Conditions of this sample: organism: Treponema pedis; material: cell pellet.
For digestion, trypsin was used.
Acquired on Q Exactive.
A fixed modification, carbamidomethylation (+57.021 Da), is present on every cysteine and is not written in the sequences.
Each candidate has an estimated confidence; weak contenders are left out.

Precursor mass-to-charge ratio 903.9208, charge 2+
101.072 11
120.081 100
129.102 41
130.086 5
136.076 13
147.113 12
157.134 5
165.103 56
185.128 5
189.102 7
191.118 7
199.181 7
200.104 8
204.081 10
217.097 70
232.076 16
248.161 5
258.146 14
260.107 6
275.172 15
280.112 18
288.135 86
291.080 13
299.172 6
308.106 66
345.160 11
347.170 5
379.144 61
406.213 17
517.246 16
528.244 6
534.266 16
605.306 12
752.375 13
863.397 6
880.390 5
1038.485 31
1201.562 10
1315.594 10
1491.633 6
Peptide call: FCALNYGTQFAQMQK
How sure: 99%
Elemental formula: C80H119N21O23S2
Precursor mass error: +2.3 ppm
Intensity explained: 68%
Bond coverage: 11 of 14
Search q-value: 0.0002
Protein match: Glutathione peroxidase (TPE_0857, S5ZYX8)
Protein positions: 80-94
Explained peaks:
101.072 Q immonium
120.081 F immonium
129.102 y1-H2O
130.086 y1-NH3
136.076 Y immonium
147.113 y1
157.134 internal AL-CO
185.128 internal AL
200.104 internal AQ
204.081 internal CA-CO
232.076 internal CA
258.146 y2-NH3
260.107 internal QM
275.172 y2
280.112 a2
299.172 internal ALN
308.106 b2
345.160 internal CAL
347.170 internal QFA
379.144 b3
406.213 y3
517.246 y4-NH3
534.266 y4
605.306 y5
752.375 y6
863.397 y7-NH3
1038.485 y9
1201.562 y10
1315.594 y11